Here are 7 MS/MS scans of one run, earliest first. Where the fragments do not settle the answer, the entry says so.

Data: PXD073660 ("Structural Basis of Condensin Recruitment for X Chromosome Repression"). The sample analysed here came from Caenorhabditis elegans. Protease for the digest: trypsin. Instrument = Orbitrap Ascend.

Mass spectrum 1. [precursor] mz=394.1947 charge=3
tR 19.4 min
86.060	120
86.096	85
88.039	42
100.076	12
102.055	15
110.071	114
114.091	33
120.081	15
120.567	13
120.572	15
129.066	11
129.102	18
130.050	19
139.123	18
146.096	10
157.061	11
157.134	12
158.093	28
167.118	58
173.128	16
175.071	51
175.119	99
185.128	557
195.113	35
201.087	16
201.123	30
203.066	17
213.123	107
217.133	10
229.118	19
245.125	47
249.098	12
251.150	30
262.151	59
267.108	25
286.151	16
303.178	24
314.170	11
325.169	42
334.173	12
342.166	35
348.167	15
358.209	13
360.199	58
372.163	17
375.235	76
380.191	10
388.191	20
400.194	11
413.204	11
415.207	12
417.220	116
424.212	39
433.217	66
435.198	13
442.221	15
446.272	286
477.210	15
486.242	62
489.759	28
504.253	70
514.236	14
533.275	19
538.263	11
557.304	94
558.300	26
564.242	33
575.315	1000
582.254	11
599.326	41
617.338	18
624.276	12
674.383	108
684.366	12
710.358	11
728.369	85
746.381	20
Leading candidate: no peptide assigned

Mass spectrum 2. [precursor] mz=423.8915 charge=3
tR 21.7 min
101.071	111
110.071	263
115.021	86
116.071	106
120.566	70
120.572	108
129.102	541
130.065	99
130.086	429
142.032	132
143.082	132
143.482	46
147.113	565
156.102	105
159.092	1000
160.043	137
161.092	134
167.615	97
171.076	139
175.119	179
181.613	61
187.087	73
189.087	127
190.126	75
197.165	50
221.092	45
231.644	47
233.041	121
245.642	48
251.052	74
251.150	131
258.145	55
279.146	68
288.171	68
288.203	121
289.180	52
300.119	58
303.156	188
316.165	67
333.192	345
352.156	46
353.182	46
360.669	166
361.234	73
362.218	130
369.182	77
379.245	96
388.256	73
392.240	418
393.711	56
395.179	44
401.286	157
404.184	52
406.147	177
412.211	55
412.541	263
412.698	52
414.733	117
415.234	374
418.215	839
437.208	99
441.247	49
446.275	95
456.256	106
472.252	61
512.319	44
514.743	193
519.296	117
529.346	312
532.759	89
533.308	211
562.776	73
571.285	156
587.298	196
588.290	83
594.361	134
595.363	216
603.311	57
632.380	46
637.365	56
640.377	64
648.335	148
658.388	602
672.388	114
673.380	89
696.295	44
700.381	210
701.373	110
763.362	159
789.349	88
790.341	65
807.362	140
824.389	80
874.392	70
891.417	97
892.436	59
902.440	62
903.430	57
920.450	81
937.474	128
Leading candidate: KIHQDDSLWK (99%)
Theoretical neutral mass: 1268.6513 Da
Intensity explained: 48%
Protein match: Condensin complex subunit 1 (dpy-28, Q9U2M1)
Residues whose order the peaks leave open: none
Explained peaks: imm. Q at 101.071; imm. H at 110.071; y(1)-H2O at 129.102; y(1)-NH3 at 130.086; y(1) at 147.113; imm. W at 159.092; b(3)-NH3^2+ at 181.613; b(3)^2+ at 190.126; b(4)-NH3^2+ at 245.642; internal-IH at 251.150; b(5)-NH3^2+ at 303.156; y(2)-NH3 at 316.165; y(2) at 333.192; b(6)-NH3^2+ at 360.669; b(3)-H2O at 361.234; b(3)-NH3 at 362.218; b(6)^2+ at 369.182; b(3) at 379.245; b(7)-NH3^2+ at 404.184; b(7)^2+ at 412.698; precursor-NH3^3+ at 418.215; y(7)-H2O^2+ at 437.208; y(3) at 446.275; y(8)^2+ at 514.743; y(4) at 533.308; y(9)-NH3^2+ at 562.776; y(9)^2+ at 571.285; y(5) at 648.335; y(6) at 763.362; b(7)-NH3 at 807.362; b(7) at 824.389; y(7)-NH3 at 874.392; y(7) at 891.417; b(8)-NH3 at 920.450; b(8) at 937.474

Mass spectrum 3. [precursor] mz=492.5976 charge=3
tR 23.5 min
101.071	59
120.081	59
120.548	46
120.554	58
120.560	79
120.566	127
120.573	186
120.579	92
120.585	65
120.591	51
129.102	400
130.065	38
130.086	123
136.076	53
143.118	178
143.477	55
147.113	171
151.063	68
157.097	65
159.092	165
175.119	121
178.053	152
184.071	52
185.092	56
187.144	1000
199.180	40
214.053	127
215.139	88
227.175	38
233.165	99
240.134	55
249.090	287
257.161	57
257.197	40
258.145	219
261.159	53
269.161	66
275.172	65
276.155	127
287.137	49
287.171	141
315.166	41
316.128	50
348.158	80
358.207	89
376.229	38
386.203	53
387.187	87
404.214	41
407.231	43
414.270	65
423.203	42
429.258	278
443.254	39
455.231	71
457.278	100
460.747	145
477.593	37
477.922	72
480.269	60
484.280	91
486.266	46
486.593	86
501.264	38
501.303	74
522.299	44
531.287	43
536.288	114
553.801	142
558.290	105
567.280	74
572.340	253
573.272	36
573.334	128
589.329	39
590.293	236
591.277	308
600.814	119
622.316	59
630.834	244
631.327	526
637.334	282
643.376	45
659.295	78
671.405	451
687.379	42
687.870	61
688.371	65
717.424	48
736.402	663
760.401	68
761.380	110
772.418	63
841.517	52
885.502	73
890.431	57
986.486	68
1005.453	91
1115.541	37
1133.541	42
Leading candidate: TIKKDEGIWEQ(+0.98)K (45%); alternatively something unlisted (55%)
Explained peaks: y(1)-H2O at 129.102; y(1)-NH3 at 130.086; y(1) at 147.113; imm. W at 159.092; a(2) at 187.144; b(2) at 215.139; y(2)-H2O at 258.145; y(2) at 276.155; y(4)-H2O^2+ at 287.137; b(6)^2+ at 358.207; y(3)-H2O at 387.187; b(8)^2+ at 443.254; precursor-H2O^3+ at 486.593; internal-KKDE at 501.264; b(9)^2+ at 536.288; y(9)^2+ at 567.280; y(4)-H2O at 573.272; y(4) at 591.277; b(10)^2+ at 600.814; y(10)-H2O^2+ at 622.316; y(10)^2+ at 631.327; y(11)^2+ at 687.870; y(11)^2+ isotope at 688.371; y(6) at 761.380; b(7) at 772.418; b(8) at 885.502; y(7) at 890.431; y(8) at 1005.453; y(9)-H2O at 1115.541; y(9) at 1133.541

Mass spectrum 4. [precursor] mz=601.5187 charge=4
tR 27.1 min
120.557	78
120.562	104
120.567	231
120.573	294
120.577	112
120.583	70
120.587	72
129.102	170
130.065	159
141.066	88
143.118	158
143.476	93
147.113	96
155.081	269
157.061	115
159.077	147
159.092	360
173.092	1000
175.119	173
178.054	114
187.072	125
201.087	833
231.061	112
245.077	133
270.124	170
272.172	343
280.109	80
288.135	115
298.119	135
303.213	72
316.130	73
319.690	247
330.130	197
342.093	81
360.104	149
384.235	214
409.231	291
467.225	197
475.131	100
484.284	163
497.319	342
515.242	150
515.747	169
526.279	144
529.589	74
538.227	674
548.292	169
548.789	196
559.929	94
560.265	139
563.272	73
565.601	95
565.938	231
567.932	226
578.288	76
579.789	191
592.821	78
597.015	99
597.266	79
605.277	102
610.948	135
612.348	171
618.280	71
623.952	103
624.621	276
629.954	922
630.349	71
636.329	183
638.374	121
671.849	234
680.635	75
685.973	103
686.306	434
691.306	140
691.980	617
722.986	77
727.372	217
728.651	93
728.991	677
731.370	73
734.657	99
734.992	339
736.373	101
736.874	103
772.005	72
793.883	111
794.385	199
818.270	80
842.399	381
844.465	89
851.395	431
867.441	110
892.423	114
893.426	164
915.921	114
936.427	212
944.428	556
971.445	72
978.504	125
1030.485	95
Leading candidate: AEEWGEDDEAIM(+31.99)KNDTKHPR (90%)
Theoretical neutral mass: 2402.0445 Da
Intensity explained: 52%
Protein match: Condensin complex subunit dpy-26 (dpy-26, G5EGE9)
Residues whose order the peaks leave open: A1-E2, M12-K13, N14-D15, T16-K17
Explained peaks: internal-GE-CO at 159.077; imm. W at 159.092; a(2) at 173.092; y(1) at 175.119; internal-GE at 187.072; b(2) at 201.087; internal-DD at 231.061; internal-ED at 245.077; y(2) at 272.172; internal-EW-CO at 288.135; internal-EW-H2O at 298.119; internal-EW at 316.130; y(5)^2+ at 319.690; b(3) at 330.130; internal-EDD-H2O at 342.093; internal-EDD at 360.104; y(3) at 409.231; y(13)^3+ at 529.589; y(14)^3+ at 567.932; y(9)^2+ at 579.789; precursor-H2O^4+ at 597.015; precursor-NH3^4+ at 597.266; y(15)^3+ at 610.948; y(16)^3+ at 629.954; y(10)^2+ at 636.329; y(5) at 638.374; y(11)^2+ at 671.849; y(17)^3+ at 691.980; y(12)-H2O^2+ at 727.372; y(18)^3+ at 734.992; y(12)^2+ at 736.373; y(12)^2+ isotope at 736.874; y(13)^2+ at 793.883; y(13)^2+ isotope at 794.385; y(14)-H2O^2+ at 842.399; y(14)^2+ at 851.395; y(7) at 867.441; y(15)^2+ at 915.921; y(16)^2+ at 944.428; y(8)-NH3 at 978.504

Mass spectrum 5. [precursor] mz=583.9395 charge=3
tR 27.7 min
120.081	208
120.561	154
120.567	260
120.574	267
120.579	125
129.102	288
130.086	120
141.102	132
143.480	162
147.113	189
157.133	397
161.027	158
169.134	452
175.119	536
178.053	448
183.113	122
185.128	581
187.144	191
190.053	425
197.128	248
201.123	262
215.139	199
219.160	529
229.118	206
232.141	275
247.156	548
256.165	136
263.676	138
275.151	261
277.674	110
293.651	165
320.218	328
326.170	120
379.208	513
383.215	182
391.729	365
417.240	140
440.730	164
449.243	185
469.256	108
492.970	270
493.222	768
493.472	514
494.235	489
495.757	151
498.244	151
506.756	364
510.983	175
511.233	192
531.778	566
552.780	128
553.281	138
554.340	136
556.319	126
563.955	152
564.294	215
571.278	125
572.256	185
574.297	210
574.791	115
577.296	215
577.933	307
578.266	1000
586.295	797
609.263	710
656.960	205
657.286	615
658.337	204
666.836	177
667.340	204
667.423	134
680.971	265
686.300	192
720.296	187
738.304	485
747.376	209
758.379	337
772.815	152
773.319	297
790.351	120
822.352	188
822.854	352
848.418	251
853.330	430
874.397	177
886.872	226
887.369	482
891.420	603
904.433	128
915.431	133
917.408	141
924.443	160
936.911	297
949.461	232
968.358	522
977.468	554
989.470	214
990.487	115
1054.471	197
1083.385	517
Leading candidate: (+42.01)-KRQVLDDDEDDGFR (85%); alternatively something unlisted (15%)
Theoretical neutral mass: 1748.7966 Da
Intensity explained: 29%
Protein match: Condensin complex subunit dpy-26 (dpy-26, G5EGE9)
Residues whose order the peaks leave open: R2-V4, G12-F13
Explained peaks: imm. F at 120.081; y(1) at 175.119; b(4)^2+ at 277.674; y(3) at 379.208; b(6)-NH3^2+ at 383.215; b(6)^2+ at 391.729; b(7)-NH3^2+ at 440.730; b(7)^2+ at 449.243; y(4) at 494.235; b(8)-NH3^2+ at 498.244; b(8)^2+ at 506.756; b(4) at 554.340; b(9)^2+ at 571.278; precursor-H2O^3+ at 577.933; precursor-NH3^3+ at 578.266; y(5) at 609.263; b(5) at 667.423; b(11)^2+ at 686.300; y(6)-H2O at 720.296; y(6) at 738.304; y(13)^2+ at 790.351; y(7) at 853.330; y(8) at 968.358; y(9) at 1083.385

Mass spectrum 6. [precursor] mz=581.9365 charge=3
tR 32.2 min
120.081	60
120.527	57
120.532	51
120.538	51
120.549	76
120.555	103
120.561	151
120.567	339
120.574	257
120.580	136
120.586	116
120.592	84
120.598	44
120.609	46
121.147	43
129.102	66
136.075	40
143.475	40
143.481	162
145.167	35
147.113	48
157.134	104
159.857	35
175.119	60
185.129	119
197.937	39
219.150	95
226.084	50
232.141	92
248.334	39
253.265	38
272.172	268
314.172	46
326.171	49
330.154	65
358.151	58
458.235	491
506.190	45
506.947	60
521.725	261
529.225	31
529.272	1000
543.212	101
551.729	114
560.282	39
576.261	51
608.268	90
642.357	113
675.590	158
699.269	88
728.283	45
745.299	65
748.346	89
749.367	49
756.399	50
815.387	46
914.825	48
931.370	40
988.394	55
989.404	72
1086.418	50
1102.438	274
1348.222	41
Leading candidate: (+57.02)-NWKEDEENIAGEPR (50%); alternatively NWK(+57.02)EDEENIAGEPR (5%); alternatively something unlisted (45%)
The peaks do not settle the modification site.
Explained peaks (first sequence): internal-IA-CO at 157.134; y(1) at 175.119; internal-IA at 185.129; y(2) at 272.172; a(2) at 330.154; b(2) at 358.151; y(4) at 458.235; y(5) at 529.272; b(8)-NH3^2+ at 543.212; b(8)^2+ at 551.729; precursor-NH3^3+ at 576.261; b(9)^2+ at 608.268; y(6) at 642.357; y(7) at 756.399; b(7) at 988.394; b(8) at 1102.438

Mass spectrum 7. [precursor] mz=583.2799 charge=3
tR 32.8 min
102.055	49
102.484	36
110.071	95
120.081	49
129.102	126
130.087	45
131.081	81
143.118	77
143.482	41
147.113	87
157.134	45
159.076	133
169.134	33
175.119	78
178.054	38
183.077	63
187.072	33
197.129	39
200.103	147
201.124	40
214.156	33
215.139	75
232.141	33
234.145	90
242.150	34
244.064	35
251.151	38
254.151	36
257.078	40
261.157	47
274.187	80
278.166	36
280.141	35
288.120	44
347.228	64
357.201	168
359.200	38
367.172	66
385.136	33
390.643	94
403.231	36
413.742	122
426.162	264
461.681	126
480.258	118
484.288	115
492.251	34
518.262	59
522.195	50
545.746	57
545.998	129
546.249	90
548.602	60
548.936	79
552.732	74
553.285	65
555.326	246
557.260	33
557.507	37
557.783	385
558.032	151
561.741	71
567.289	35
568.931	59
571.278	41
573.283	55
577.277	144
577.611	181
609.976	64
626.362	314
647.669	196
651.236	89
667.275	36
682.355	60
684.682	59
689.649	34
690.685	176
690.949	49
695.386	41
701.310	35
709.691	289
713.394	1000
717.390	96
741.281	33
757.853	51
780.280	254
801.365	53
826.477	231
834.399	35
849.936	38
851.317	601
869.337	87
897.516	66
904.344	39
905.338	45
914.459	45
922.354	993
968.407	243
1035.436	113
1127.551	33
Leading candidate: (+26.02)-DDQHEEAALSAAHLSK (85%); alternatively something unlisted (15%)
Theoretical neutral mass: 1746.8173 Da
Intensity explained: 61%
Protein match: Mitotic chromosome and X-chromosome-associated protein mix-1 (mix-1, Q09591)
Residues whose order the peaks leave open: D1-D2
Explained peaks: imm. E at 102.055; imm. H at 110.071; y(1)-H2O at 129.102; y(1)-NH3 at 130.087; internal-SA-CO at 131.081; y(1) at 147.113; internal-SA at 159.076; internal-LS at 201.124; y(2) at 234.145; internal-HL at 251.151; b(2) at 257.078; y(5)^2+ at 278.166; internal-AAH at 280.141; y(3) at 347.228; y(7)^2+ at 357.201; internal-SAAH at 367.172; b(3) at 385.136; b(6)^2+ at 390.643; y(8)^2+ at 413.742; b(7)^2+ at 426.162; b(8)^2+ at 461.681; y(4) at 484.288; b(4) at 522.195; b(10)-H2O^2+ at 552.732; y(5) at 555.326; b(10)^2+ at 561.741; precursor-H2O^3+ at 577.277; precursor-NH3^3+ at 577.611; y(6) at 626.362; b(5) at 651.236; y(13)^2+ at 682.355; y(7)-H2O at 695.386; b(13)^2+ at 701.310; y(7) at 713.394; b(14)^2+ at 757.853; b(6) at 780.280; b(15)^2+ at 801.365; y(8) at 826.477; b(7) at 851.317; y(9) at 897.516; b(8)-H2O at 904.344; b(8) at 922.354; b(9) at 1035.436